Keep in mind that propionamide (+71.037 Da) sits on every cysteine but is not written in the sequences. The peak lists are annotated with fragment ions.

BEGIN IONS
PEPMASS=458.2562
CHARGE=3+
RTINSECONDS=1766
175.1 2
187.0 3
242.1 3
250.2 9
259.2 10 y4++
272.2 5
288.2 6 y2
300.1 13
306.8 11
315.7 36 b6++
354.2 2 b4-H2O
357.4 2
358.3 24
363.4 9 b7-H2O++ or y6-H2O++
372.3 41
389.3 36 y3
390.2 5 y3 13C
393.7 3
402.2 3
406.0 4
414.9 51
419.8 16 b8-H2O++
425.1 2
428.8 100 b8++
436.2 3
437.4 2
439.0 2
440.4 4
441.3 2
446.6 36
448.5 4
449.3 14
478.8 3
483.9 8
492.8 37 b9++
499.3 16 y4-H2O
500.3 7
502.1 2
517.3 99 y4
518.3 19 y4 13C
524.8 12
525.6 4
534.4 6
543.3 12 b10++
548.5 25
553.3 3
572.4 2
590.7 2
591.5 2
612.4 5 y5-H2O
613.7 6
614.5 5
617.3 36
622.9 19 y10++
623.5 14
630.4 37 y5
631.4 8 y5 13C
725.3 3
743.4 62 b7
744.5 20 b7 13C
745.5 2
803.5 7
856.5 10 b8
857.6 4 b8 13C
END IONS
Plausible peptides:
1) GASREEIIQTIR (very high, 99%)
Elemental formula: C57H101N19O20
Calculated monoisotopic mass: 1371.7470 Da
Precursor error: -0.2 ppm
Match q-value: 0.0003

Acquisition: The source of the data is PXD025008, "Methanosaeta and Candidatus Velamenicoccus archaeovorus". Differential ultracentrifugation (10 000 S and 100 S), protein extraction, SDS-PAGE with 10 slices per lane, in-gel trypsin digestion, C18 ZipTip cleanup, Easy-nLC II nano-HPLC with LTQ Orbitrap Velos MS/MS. Conditions of this sample: run type: fraction series; organism: Methanosaeta and Candidatus Velamenicoccus archaeovorus (enrichment culture); material: cells; medium: methanogenic medium with limonene as carbon source; fraction: gel slice 10. Protease for the digest: trypsin. The mass spectrometer used was LTQ Orbitrap Velos, with CID as the fragmentation method. The fragment scans are low resolution (about ±0.5 m/z).